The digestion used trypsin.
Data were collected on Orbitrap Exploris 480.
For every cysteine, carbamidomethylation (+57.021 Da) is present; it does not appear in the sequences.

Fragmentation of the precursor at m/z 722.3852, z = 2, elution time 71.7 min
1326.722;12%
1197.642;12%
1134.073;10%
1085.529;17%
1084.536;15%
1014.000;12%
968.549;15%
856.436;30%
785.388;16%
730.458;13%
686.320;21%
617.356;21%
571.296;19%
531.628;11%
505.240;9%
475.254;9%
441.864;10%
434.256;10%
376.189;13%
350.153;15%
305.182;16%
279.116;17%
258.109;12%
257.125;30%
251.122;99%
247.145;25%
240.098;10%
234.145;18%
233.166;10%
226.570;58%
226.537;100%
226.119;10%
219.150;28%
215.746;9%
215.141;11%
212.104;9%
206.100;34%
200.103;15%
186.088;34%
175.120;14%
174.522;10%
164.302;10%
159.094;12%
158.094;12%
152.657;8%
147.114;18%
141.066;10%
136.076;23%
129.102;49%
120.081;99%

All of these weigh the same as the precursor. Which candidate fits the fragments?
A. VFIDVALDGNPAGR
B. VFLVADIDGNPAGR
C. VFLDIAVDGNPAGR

C, VFLDIAVDGNPAGR. Matches (b and y ions) = 7 for A, 6 for B and 9 for C.

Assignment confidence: 99%
Fragment matches: [(175.120, "y1"), (571.296, "y6"), (686.320, "y7"), (785.388, "y8"), (856.436, "y9"), (1084.536, "y11"), (1197.642, "y12"), (247.145, "b2"), (475.254, "b4"), (158.094, "y1-NH3"), (219.150, "a2"), (226.119, "internal-PAG"), (376.189, "internal-FLD"), (120.081, "Imm-F")]